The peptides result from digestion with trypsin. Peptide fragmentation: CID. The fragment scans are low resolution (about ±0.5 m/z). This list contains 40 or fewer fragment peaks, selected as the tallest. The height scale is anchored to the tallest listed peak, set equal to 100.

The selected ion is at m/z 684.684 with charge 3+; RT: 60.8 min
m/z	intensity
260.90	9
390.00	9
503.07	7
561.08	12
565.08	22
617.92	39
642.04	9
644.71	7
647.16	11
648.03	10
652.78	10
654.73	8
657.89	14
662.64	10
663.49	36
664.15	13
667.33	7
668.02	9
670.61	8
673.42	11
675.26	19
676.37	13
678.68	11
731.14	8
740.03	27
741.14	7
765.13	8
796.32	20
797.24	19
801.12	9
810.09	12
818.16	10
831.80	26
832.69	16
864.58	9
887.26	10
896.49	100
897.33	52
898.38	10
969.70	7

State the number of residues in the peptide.
18 residues long.

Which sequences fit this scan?
- LM[Oxidation]EAIEDLKLDSIVM[Oxidation]GSR (confidence 99%)

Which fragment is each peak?
260.90 is b2, 390.00 is b3, 561.08 is y10^2+, 565.08 is y5, 617.92 is y11^2+, 644.71 is b11^2+, 647.16 is y17^3+, 675.26 is y12^2+ or a6, 740.03 is y13^2+, 765.13 is y7, 796.32 is y14^2+, 818.16 is b7, 831.80 is y15^2+, 896.49 is y16^2+, 969.70 is y17^2+

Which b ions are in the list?
b2, b3, b7 and b11.